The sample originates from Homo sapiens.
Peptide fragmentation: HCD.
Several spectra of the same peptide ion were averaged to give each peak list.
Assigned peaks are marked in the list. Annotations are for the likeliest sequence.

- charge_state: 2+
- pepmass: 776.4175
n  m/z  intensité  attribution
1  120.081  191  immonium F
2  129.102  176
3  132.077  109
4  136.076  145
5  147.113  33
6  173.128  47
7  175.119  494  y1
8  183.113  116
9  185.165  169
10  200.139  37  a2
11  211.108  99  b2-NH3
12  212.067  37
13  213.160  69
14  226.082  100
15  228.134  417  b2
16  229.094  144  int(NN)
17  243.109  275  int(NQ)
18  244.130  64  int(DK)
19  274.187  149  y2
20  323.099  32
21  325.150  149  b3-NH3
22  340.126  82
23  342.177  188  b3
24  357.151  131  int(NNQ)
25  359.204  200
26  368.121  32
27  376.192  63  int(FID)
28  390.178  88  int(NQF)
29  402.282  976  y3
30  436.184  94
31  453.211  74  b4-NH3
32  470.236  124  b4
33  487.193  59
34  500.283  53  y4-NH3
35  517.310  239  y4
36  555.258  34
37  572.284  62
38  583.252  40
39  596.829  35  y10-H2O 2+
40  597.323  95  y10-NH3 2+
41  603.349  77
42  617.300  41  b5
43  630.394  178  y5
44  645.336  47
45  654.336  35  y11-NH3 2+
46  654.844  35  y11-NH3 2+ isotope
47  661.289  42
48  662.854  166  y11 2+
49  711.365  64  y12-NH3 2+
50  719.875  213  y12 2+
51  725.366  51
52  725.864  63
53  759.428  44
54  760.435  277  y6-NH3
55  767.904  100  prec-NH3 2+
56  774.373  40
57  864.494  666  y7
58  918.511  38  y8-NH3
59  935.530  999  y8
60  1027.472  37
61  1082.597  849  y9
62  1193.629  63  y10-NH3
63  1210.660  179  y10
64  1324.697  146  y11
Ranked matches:
#1 LNNQFASFIDKVR, high
Modifications: none | Calculated mass: 1550.8205 Da | Matched intensity: 80% | Backbone bonds with an ion: 11 of 12 | Order not fixed by the main ion series: S7-F8